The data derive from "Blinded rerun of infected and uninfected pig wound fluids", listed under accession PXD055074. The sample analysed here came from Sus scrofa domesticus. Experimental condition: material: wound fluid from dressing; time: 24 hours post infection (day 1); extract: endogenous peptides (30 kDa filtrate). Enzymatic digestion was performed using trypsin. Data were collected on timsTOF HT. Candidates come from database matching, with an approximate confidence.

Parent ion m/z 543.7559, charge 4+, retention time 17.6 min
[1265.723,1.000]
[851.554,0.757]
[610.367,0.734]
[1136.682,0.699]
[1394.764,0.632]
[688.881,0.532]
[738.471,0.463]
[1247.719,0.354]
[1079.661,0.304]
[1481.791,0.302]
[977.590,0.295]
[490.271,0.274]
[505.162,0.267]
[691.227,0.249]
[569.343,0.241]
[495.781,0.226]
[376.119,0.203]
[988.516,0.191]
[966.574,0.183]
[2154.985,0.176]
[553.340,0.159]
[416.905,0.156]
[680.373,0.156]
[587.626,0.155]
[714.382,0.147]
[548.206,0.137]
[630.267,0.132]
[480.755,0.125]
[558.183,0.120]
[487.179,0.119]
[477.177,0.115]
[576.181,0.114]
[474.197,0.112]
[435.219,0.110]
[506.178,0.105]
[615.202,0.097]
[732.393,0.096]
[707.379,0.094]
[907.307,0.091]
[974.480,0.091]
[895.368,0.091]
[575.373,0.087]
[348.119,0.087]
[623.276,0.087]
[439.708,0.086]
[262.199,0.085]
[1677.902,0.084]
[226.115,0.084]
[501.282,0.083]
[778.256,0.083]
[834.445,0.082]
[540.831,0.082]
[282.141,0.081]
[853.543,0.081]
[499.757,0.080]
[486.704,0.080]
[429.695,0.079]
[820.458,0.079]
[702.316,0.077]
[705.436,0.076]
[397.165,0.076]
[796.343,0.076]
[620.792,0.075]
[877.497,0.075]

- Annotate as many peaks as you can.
  553.340 (y5) | 610.367 (y6) | 738.471 (y7) | 851.554 (y8) | 966.574 (y9) | 1079.661 (y10) | 1136.682 (y11) | 1265.723 (y12) | 1394.764 (y13) | 1481.791 (y14) | 834.445 (y16²⁺) | 376.119 (b3) | 505.162 (b4) | 691.227 (b6) | 778.256 (b7) | 907.307 (b8) | 1247.719 (y12-H2O) | 688.881 (y13-H2O²⁺) | 732.393 (y14-H2O²⁺) | 558.183 (b5-H2O) | 348.119 (a3)

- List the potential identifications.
  MEDEADSEEGLDLKGGHVIK - 99%

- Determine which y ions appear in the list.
  y5, y6, y7, y8, y9, y10, y11, y12, y13, y14 and y16.

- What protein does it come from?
  Fibrinogen alpha chain (A0A8D1JIP8), residues 658 to 677 (shared; other genes: 15).

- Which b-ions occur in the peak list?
  b3, b4, b6, b7 and b8.